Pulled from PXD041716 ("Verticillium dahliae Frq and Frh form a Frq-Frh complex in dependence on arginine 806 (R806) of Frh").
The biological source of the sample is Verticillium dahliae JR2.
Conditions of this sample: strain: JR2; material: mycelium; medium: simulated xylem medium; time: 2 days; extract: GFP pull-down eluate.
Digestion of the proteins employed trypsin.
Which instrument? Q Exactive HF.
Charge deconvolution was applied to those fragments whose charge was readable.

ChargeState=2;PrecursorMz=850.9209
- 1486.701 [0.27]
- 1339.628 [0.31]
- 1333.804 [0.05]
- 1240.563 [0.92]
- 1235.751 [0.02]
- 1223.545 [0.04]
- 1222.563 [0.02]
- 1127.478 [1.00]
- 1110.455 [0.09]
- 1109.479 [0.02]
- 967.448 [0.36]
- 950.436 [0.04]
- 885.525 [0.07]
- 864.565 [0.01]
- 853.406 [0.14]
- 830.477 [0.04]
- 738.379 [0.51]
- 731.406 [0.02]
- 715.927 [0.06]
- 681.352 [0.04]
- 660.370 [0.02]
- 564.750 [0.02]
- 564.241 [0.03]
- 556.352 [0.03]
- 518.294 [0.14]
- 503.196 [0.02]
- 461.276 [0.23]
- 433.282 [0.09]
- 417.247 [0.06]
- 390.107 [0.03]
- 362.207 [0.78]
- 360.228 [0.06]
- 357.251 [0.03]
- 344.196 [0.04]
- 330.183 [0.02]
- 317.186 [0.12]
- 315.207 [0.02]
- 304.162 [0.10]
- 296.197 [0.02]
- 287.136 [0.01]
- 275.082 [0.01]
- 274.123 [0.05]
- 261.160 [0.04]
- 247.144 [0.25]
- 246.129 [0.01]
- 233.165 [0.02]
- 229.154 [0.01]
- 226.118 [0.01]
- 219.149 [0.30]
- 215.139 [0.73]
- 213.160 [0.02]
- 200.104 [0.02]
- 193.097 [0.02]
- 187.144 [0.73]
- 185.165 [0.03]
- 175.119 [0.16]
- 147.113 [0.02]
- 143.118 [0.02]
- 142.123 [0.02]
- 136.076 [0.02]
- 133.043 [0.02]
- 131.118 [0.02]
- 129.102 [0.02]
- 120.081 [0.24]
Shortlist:
* TIFVIC[Carbamidomethyl]NDGYTIER - very strong
Modifications: carbamidomethylation on C6
Calculated monoisotopic mass: 1699.8240 Da
Intensity explained: 92%
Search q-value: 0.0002
Protein: Pyruvate decarboxylase (BJF96_g10023, A0A2J8D0J1)
Residues: 473-486
Measured neutral mass: 1699.827 Da
Residues whose order the peaks leave open: T1-I2
Peak annotations: y1 (175.119), y2 (304.162), y3 (417.247), y4 (518.294), y5 (681.352), y6 (738.379), y7 (853.406), y8 (967.448), y9 (1127.478), y9^2+ (564.241), y10 (1240.563), y11 (1339.628), y12 (1486.701), b2 (215.139), b3 (362.207), b4 (461.276), y2-NH3 (287.136), y9-NH3 (1110.455), y10-H2O (1222.563), y10-NH3 (1223.545), b3-H2O (344.196), b5-H2O (556.352), a2 (187.144), a4 (433.282), int. VI-CO (185.165), int. VI (213.160), int. FV-CO (219.149), int. IF-CO (233.165), int. IC[Carbamidomethyl]-CO (246.129), int. FV (247.144), int. IF (261.160), int. IC[Carbamidomethyl] (274.123), int. C[Carbamidomethyl]N (275.082), int. IFV (360.228), int. C[Carbamidomethyl]ND (390.107), int. IC[Carbamidomethyl]ND (503.196), imm(F) (120.081), imm(C(cam)) (133.043), imm(Y) (136.076)